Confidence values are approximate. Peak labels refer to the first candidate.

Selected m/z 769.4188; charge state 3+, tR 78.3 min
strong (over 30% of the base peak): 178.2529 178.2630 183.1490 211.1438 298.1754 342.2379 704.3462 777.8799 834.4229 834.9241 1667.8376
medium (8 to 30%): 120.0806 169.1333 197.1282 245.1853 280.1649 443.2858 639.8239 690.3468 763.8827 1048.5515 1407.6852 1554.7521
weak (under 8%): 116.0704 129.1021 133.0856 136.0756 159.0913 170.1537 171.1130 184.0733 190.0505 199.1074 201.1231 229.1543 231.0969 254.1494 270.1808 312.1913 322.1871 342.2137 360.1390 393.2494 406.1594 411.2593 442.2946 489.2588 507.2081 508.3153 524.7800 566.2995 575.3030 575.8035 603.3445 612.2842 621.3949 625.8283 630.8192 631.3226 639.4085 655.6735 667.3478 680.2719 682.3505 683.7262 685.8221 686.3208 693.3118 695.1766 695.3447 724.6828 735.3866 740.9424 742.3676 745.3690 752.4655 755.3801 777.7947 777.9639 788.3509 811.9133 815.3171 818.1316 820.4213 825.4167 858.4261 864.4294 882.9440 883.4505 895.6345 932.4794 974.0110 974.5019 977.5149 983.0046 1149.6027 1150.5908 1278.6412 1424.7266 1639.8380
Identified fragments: F immonium (120.0806), int(PV-CO) (169.1333), int(TP-CO) (171.1130), int(LP-CO) (183.1490), int(PV) (197.1282), int(TP) (199.1074), int(VT) (201.1231), int(LP) (211.1438), int(TE) (231.0969), y2 (245.1853), int(PVT-H2O) (280.1649), int(PVT) (298.1754), int(TPI) (312.1913), b3 (322.1871), y3 (342.2379), int(TEE) (360.1390), int(EEF) (406.1594), int(LPVT) (411.2593), y4 (443.2858), b9²⁺ (489.2588), int(TEEF) (507.2081), int(PVTPI) (508.3153), b10²⁺ (524.7800), b11-H2O²⁺ (566.2995), b11²⁺ (575.3030), b11²⁺+i (575.8035), y6-H2O (621.3949), b12-H2O²⁺ (630.8192), b12-H2O²⁺+i (631.3226), y6 (639.4085), b12²⁺ (639.8239), b13-H2O²⁺ (695.3447), b13²⁺ (704.3462), b7 (735.3866), b14²⁺ (777.8799), b15-H2O²⁺ (825.4167), b15²⁺ (834.4229), b15²⁺+i (834.9241), b8 (864.4294), b16²⁺ (882.9440), b16²⁺+i (883.4505), b17²⁺ (932.4794), b9 (977.5149), b18²⁺ (983.0046), b10 (1048.5515), b11 (1149.6027), b12 (1278.6412), b13 (1407.6852), b14 (1554.7521), a15 (1639.8380), b15 (1667.8376)
Best match: LAHGERAELATEEFLPVTPIL (prob. 0.99)
Modifications: none; Calculated monoisotopic mass: 2305.2318 Da; Bond coverage: 14 of 20; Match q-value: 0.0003; Observed mass: 2305.235 Da

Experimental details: Species: Homo sapiens. Digestion enzyme: none used. Instrument used: Orbitrap Fusion Lumos. Fragmentation used: HCD.